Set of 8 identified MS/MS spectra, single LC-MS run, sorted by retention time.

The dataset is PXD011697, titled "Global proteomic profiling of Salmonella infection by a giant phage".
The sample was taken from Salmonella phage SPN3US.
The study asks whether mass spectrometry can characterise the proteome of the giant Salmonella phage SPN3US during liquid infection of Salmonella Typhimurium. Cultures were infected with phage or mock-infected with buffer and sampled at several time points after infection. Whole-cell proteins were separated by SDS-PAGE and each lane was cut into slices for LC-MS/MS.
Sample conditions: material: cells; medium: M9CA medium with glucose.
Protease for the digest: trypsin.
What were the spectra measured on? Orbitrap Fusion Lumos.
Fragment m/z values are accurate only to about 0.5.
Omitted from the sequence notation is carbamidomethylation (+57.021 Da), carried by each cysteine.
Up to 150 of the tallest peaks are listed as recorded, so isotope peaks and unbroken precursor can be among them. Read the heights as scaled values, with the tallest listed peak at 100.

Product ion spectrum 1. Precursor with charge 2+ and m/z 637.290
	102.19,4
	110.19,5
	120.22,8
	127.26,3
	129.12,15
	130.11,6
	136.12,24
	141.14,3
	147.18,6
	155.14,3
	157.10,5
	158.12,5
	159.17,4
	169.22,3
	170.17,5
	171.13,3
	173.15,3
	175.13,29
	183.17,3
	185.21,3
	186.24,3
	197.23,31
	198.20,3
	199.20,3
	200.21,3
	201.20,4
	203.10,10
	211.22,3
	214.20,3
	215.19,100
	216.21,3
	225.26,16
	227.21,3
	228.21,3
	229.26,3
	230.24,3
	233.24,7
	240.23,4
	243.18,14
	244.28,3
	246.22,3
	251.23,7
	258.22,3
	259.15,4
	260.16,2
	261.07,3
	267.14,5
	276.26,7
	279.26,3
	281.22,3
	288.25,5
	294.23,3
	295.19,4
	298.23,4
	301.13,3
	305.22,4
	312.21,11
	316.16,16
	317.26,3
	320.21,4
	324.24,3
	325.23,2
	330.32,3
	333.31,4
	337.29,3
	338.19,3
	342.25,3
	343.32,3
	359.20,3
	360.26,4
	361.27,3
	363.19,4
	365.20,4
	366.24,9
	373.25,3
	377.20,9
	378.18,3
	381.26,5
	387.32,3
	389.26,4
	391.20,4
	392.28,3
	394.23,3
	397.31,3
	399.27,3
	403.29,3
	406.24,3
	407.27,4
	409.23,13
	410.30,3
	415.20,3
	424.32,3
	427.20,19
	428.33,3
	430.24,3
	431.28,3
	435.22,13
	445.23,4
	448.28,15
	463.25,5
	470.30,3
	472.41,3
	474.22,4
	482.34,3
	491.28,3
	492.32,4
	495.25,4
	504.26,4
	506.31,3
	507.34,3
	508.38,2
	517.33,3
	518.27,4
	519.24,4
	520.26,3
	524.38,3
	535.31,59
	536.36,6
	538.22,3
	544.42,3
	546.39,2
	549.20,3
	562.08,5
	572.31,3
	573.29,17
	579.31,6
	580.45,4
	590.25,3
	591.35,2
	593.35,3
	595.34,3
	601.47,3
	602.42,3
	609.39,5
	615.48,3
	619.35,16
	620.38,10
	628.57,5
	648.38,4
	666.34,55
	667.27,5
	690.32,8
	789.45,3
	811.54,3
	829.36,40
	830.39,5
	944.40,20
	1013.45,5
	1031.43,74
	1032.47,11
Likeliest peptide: EISDYMSATTR [99%]
Fragment ions: 175.13 is y1; 276.26 is y2; 377.20 is y3; 448.28 is y4; 535.31 is y5; 666.34 is y6; 829.36 is y7; 944.40 is y8; 1031.43 is y9; 243.18 is b2; 445.23 is b4; 517.33 is y5-H2O; 518.27 is y5-NH3; 1013.45 is y9-H2O; 225.26 is b2-H2O; 312.21 is b3-H2O; 427.20 is b4-H2O; 590.25 is b5-H2O; 215.19 is a2; 136.12 is Y immonium; 378.18 is y3 M+1; 428.33 is b4-H2O M+1; 536.36 is y5 M+1; 667.27 is y6 M+1; 830.39 is y7 M+1; 1032.47 is y9 M+1

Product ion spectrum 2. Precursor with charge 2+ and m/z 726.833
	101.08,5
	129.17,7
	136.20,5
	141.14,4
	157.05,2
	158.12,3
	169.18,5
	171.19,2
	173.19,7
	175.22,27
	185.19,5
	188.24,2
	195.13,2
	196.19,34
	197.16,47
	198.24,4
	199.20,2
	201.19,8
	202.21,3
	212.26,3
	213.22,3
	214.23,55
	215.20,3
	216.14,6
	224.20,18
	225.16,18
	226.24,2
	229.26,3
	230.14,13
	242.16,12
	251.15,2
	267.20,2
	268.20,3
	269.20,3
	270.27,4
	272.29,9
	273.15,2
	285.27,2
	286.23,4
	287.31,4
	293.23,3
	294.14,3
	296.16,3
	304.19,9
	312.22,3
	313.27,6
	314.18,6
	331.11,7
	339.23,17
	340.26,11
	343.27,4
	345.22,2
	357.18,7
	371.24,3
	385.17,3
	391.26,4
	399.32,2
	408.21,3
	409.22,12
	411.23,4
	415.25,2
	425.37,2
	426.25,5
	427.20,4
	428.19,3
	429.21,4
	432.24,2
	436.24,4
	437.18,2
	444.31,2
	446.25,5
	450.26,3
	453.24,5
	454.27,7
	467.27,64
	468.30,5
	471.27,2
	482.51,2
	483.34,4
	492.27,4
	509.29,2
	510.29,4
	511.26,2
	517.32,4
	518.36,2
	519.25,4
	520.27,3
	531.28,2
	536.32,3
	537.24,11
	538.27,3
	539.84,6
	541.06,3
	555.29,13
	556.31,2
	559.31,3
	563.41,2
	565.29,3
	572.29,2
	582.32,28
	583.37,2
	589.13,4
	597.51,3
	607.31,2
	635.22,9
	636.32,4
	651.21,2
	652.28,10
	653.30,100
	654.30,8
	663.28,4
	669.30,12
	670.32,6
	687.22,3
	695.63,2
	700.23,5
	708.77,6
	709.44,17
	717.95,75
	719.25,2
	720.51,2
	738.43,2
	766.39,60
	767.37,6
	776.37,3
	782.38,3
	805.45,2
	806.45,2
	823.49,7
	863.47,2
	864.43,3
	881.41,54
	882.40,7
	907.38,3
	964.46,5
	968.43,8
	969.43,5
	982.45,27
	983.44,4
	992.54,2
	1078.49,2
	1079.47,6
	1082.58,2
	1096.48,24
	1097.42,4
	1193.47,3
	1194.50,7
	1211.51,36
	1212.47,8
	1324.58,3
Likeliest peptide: QLDNTDIADYER [99%]
Fragment ions: 175.22 is y1; 304.19 is y2; 467.27 is y3; 582.32 is y4; 653.30 is y5; 766.39 is y6; 881.41 is y7; 982.45 is y8; 1096.48 is y9; 1211.51 is y10; 1324.58 is y11; 242.16 is b2; 357.18 is b3; 471.27 is b4; 572.29 is b5; 687.22 is b6; 158.12 is y1-NH3; 635.22 is y5-H2O; 864.43 is y7-NH3; 964.46 is y8-H2O; 1078.49 is y9-H2O; 1079.47 is y9-NH3; 1193.47 is y10-H2O; 1194.50 is y10-NH3; 224.20 is b2-H2O; 225.16 is b2-NH3; 339.23 is b3-H2O; 453.24 is b4-H2O; 454.27 is b4-NH3; 555.29 is b5-NH3; 669.30 is b6-H2O; 782.38 is b7-H2O; 968.43 is b9-H2O; 101.08 is a1; 214.23 is a2; 717.95 is p-H2O++; 468.30 is y3 M+1; 556.31 is b5-NH3 M+1; 583.37 is y4 M+1; 654.30 is y5 M+1; 767.37 is y6 M+1; 882.40 is y7 M+1; 983.44 is y8 M+1; 1097.42 is y9 M+1; 1212.47 is y10 M+1

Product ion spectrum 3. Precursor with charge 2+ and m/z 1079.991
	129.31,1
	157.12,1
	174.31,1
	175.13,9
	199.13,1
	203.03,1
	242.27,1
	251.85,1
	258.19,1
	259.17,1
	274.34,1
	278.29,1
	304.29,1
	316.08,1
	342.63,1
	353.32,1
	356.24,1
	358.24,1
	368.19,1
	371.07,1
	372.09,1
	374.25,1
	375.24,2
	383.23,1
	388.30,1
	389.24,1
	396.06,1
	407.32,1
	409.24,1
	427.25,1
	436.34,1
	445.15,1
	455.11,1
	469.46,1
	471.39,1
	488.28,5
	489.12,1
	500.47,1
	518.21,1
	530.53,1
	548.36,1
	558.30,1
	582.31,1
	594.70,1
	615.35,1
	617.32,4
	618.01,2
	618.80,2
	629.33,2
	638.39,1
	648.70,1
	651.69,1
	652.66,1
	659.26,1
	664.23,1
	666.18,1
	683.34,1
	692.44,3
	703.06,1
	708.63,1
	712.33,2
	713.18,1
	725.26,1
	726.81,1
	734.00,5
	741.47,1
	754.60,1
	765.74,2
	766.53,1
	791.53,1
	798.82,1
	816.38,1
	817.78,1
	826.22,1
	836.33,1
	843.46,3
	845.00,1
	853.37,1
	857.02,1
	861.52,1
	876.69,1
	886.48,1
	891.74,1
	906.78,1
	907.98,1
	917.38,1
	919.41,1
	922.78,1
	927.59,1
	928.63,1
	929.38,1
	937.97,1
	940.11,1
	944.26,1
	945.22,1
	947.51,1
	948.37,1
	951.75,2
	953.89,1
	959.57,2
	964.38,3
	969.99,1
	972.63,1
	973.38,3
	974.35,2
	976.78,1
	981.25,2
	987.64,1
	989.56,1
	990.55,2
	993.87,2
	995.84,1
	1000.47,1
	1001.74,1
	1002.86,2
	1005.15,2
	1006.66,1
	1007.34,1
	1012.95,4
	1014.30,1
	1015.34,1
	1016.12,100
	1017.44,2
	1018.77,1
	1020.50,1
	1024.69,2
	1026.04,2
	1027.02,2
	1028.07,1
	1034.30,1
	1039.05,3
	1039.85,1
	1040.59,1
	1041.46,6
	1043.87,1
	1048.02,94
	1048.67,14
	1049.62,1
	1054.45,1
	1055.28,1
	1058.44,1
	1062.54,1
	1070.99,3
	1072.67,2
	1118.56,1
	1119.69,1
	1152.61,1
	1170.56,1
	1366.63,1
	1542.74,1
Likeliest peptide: (pyro)-QM(ox)LQEM(ox)GREPTPEELAER [99%]
Fragment ions: 175.13 is y1; 488.28 is y4; 617.32 is y5; 843.46 is y7; 1041.46 is y9; 692.44 is y12++; 1070.99 is p-H2O++; 489.12 is y4 M+1

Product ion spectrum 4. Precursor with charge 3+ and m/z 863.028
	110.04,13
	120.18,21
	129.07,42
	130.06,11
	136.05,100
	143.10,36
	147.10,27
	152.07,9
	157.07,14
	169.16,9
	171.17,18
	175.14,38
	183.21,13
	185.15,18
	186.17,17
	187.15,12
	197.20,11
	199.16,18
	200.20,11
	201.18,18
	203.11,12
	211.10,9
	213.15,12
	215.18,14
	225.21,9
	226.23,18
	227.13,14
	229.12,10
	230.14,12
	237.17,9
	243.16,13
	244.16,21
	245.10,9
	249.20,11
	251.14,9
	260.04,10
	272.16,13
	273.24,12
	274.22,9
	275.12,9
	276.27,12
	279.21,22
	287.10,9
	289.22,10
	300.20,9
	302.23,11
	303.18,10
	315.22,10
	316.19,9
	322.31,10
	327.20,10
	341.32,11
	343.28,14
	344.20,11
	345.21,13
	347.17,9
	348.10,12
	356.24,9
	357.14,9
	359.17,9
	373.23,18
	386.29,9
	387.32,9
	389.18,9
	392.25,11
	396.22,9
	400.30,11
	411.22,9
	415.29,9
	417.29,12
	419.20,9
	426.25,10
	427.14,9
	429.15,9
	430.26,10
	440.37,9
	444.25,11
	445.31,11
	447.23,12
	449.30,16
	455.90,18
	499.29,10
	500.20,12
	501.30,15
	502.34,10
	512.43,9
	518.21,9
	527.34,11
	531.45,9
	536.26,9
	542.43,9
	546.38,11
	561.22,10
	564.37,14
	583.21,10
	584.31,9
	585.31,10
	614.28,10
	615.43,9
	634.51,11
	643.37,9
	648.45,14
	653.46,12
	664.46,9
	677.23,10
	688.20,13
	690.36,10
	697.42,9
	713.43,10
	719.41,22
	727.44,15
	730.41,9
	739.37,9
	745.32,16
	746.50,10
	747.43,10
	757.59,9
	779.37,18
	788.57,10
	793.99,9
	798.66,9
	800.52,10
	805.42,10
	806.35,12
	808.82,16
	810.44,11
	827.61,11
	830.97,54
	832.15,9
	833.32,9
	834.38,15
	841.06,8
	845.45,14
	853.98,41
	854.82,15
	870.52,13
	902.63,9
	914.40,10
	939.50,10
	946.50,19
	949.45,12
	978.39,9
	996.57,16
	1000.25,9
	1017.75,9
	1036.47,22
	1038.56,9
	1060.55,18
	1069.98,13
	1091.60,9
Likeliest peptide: GLYDSCSSLDNEADGEM(ox)YFNKR [99%]
Fragment ions: 175.14 is y1; 417.29 is y3; 564.37 is y4; 727.44 is y5; 1060.55 is y8; 946.50 is y16++; 1069.98 is y18++; 171.17 is b2; 449.30 is b4; 536.26 is b5; 870.52 is b8; 143.10 is a2; 120.18 is F immonium; 136.05 is Y immonium

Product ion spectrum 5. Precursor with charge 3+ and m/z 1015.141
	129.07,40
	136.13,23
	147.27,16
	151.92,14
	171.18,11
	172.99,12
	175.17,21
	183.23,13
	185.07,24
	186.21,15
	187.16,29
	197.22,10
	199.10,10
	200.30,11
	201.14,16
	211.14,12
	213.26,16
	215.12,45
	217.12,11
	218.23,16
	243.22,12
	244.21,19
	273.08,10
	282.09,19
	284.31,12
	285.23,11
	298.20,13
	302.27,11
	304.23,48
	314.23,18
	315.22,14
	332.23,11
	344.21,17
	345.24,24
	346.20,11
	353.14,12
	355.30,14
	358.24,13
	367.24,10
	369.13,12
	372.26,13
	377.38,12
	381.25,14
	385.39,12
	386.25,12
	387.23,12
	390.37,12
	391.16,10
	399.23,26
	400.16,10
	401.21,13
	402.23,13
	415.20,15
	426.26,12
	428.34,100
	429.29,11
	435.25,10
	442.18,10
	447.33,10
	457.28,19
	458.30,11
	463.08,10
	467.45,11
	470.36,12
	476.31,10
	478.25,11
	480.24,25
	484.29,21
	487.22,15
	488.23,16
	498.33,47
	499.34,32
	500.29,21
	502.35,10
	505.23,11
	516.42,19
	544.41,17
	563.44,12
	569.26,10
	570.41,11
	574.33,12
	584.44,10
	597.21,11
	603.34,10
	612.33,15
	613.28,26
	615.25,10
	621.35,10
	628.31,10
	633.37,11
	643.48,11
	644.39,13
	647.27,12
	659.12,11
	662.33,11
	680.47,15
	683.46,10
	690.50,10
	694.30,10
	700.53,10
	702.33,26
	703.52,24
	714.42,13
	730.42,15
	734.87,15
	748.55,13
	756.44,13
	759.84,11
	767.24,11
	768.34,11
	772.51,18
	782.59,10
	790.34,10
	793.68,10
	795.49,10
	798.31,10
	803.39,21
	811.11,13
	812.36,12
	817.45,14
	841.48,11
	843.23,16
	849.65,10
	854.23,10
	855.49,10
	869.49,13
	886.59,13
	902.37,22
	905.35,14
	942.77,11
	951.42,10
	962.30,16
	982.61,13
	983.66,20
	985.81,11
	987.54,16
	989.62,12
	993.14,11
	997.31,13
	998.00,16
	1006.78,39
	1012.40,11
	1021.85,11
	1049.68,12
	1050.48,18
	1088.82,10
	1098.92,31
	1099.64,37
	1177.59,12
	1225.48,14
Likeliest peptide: TLTTVMTVPPSTDYEDDKFVTPEGDER [99%]
Fragment ions: 175.17 is y1; 304.23 is y2; 476.31 is y4; 702.33 is y6; 803.39 is y7; 902.37 is y8; 1177.59 is y10; 1050.48 is y18++; 1098.92 is y19++; 215.12 is b2; 516.42 is b5; 647.27 is b6; 998.00 is b18++; 401.21 is y3-H2O; 298.20 is b3-H2O; 399.23 is b4-H2O; 498.33 is b5-H2O; 730.42 is b7-H2O; 187.16 is a2; 136.13 is Y immonium; 400.16 is b4-H2O M+1

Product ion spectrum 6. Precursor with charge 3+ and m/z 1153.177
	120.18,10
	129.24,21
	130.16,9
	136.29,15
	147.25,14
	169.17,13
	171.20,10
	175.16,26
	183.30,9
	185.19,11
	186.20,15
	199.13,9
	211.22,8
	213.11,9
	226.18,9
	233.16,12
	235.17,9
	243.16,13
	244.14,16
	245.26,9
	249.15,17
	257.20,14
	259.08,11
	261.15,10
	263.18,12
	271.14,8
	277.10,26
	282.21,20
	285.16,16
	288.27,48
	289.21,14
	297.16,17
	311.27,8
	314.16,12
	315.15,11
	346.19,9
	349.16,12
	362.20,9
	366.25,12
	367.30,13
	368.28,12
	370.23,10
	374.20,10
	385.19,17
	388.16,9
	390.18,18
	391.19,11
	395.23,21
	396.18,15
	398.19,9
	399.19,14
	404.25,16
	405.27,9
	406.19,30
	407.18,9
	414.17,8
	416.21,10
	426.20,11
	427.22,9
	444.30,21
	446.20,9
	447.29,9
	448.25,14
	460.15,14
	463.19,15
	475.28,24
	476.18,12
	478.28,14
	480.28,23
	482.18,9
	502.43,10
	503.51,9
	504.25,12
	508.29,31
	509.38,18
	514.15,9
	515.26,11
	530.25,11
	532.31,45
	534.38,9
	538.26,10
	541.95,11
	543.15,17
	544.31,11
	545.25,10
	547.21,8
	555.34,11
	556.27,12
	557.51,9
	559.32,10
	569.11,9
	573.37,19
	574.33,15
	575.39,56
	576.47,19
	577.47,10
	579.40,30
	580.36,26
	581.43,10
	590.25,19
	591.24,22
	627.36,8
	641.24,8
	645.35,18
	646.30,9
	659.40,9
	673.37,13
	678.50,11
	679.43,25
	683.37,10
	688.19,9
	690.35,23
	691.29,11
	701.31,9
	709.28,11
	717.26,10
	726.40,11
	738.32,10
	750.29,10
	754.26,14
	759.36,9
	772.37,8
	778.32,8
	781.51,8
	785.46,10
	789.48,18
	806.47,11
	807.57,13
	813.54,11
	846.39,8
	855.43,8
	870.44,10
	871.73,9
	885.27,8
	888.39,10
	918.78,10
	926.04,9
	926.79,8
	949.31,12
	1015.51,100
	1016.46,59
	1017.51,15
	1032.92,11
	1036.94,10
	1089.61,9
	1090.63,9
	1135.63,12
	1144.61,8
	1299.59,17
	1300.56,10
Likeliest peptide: M(ox)EEGQYVVVDNDENEFMLFHPEVDASEIR [99%]
Fragment ions: 175.16 is y1; 288.27 is y2; 504.25 is y4; 575.39 is y5; 690.35 is y6; 789.48 is y7; 1015.51 is y9; 508.29 is y9++; 1299.59 is y11; 1089.61 is y18++; 277.10 is b2; 406.19 is b3; 463.19 is b4; 591.24 is b5; 754.26 is b6; 673.37 is y6-NH3; 259.08 is b2-H2O; 388.16 is b3-H2O; 249.15 is a2; 407.18 is b3 M+1; 576.47 is y5 M+1; 691.29 is y6 M+1; 1016.46 is y9 M+1; 1300.56 is y11 M+1

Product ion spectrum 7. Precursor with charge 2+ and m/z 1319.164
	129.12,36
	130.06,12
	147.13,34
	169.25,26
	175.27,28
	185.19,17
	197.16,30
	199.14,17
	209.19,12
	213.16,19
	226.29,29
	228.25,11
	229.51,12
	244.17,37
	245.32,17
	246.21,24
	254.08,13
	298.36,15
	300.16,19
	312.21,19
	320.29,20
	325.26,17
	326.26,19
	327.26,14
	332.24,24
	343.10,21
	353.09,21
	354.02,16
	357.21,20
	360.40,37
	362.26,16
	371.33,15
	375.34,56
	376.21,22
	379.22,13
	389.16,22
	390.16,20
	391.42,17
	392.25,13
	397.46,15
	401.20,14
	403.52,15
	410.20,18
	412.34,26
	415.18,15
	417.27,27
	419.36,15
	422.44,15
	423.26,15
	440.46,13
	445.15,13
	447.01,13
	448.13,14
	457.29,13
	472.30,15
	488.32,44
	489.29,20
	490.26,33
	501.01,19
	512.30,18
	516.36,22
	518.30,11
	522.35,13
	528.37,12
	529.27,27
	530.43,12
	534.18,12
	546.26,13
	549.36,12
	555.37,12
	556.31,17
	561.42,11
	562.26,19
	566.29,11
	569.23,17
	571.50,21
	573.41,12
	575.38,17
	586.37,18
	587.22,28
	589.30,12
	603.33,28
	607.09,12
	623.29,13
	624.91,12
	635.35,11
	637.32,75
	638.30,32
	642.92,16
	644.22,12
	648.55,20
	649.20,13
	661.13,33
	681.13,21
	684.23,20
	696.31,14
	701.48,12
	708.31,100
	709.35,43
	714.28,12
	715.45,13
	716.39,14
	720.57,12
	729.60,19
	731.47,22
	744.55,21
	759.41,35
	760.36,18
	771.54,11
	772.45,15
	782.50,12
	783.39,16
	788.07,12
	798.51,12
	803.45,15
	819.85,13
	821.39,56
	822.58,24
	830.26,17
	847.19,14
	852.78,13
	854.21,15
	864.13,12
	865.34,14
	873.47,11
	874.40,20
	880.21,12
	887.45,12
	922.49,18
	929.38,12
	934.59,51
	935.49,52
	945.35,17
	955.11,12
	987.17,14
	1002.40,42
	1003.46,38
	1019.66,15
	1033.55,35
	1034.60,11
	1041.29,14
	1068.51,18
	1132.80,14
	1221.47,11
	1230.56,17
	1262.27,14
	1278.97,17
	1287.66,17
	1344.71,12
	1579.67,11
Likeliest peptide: DKPVYGVANDM(ox)QGNVVLLAFDEVK [99%]
Fragment ions: 147.13 is y1; 246.21 is y2; 375.34 is y3; 490.26 is y4; 637.32 is y5; 708.31 is y6; 821.39 is y7; 934.59 is y8; 1033.55 is y9; 1132.80 is y10; 244.17 is b2; 603.33 is b5; 759.41 is b7; 129.12 is y1-H2O; 357.21 is y3-H2O; 803.45 is y7-H2O; 586.37 is b5-NH3; 638.30 is y5 M+1; 709.35 is y6 M+1; 760.36 is b7 M+1; 822.58 is y7 M+1; 1034.60 is y9 M+1

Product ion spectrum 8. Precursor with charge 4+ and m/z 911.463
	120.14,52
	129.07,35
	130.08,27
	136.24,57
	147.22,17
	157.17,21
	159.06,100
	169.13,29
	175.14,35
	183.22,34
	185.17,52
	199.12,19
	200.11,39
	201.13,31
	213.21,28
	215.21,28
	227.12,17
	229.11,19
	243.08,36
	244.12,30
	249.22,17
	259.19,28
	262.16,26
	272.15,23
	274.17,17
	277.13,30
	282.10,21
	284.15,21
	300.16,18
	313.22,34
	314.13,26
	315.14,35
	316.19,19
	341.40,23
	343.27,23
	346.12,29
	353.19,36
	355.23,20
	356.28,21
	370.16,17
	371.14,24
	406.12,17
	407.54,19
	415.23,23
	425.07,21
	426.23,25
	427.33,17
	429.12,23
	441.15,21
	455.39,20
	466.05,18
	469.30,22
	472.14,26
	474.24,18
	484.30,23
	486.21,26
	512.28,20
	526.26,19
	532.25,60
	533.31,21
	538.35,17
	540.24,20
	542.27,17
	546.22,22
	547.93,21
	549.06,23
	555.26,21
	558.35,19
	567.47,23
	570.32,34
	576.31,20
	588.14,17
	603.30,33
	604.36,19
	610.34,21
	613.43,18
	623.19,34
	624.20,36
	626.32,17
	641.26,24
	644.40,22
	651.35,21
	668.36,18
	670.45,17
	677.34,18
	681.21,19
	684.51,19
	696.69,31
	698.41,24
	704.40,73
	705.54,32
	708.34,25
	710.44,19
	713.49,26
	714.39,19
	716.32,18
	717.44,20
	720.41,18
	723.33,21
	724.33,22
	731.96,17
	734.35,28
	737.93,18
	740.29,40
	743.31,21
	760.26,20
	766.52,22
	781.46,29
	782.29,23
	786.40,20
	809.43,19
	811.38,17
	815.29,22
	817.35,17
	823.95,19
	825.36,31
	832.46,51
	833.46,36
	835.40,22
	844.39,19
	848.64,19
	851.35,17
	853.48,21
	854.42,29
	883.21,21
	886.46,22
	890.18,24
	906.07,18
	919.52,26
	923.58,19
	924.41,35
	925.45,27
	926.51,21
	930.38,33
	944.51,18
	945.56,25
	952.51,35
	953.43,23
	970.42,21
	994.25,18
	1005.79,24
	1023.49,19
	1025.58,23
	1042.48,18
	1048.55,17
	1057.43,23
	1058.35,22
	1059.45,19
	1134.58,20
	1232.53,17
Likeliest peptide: VLPENTQAVINESSWQWPAIFTWLQTAGNVSR [90%]
Fragment ions: 175.14 is y1; 262.16 is y2; 532.25 is y5; 603.30 is y6; 704.40 is y7; 832.46 is y8; 945.56 is y9; 924.41 is y16++; 213.21 is b2; 853.48 is b8; 952.51 is b9; 835.40 is b8-H2O; 1048.55 is b10-NH3; 185.17 is a2; 1232.53 is y21++ or y11; 120.14 is F immonium; 159.06 is W immonium; 533.31 is y5 M+1; 705.54 is y7 M+1; 953.43 is b9 M+1